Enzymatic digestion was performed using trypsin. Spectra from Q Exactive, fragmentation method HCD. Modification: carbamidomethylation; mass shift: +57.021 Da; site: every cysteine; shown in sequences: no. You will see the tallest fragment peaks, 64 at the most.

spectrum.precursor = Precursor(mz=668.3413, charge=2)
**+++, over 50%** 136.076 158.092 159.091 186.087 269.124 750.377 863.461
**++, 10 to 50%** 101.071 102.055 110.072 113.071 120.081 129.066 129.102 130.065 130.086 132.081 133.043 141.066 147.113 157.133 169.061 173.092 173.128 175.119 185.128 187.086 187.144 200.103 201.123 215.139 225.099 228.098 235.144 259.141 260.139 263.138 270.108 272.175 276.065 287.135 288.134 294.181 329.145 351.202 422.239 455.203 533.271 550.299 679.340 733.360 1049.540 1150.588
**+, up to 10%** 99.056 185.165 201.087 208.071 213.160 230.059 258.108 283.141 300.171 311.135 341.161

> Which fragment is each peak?
| m/z | ion |
|---|---|
| 101.071 | Q immonium |
| 102.055 | E immonium |
| 120.081 | F immonium |
| 129.066 | internal AG |
| 129.102 | y1-H2O |
| 130.086 | y1-NH3 |
| 147.113 | y1 |
| 157.133 | internal IA-CO |
| 158.092 | a2 |
| 159.091 | W immonium |
| 169.061 | b2-NH3 |
| 173.092 | internal AT |
| 185.128 | internal IA |
| 186.087 | b2 |
| 200.103 | internal QA |
| 201.087 | internal AE |
| 258.108 | internal EQ |
| 259.141 | a3 |
| 260.139 | internal TW-CO |
| 269.124 | b3-H2O |
| 270.108 | b3-NH3 |
| 272.175 | internal WI-CO |
| 287.135 | b3 |
| 288.134 | internal TW |
| 294.181 | y2 |
| 300.171 | internal WI |
| 311.135 | internal AEQ-H2O |
| 329.145 | internal AEQ |
| 351.202 | y3 |
| 422.239 | y4 |
| 455.203 | b4-H2O |
| 533.271 | y5-NH3 |
| 550.299 | y5 |
| 679.340 | y6 |
| 750.377 | y7 |
| 863.461 | y8 |
| 1049.540 | y9 |
| 1150.588 | y10 |

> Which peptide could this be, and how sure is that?
NATWIAEQAGFK (confident, 99%)